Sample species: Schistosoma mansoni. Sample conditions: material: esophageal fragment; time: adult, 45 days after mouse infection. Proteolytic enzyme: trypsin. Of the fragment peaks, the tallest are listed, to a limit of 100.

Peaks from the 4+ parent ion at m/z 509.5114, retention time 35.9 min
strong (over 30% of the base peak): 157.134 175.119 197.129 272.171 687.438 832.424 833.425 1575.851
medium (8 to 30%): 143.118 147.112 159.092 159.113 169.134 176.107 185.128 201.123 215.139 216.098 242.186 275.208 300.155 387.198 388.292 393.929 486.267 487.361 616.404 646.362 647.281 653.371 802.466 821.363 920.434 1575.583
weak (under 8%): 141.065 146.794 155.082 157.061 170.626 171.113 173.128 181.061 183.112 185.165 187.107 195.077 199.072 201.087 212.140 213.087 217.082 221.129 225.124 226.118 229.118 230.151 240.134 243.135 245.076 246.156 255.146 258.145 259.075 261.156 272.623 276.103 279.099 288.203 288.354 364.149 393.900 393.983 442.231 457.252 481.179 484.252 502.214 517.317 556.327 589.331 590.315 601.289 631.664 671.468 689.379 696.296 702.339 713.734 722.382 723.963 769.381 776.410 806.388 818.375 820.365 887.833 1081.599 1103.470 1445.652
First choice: ELEM(+15.99)QTKDEEVAEVLKK
Reliability: almost certain, 99%
Also possible: nothing close
Mods: oxidation on M4 | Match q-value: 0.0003 | Order not fixed by the main ion series: E1-L2, M4-Q5, T6-V11
Ion assignments:
147.112	y1
215.139	a2
225.124	b2-H2O
243.135	b2
275.208	y2
388.292	y3
487.361	y4
616.404	y5
647.281	b5
687.438	y6
832.424	y14++
1103.470	b9-NH3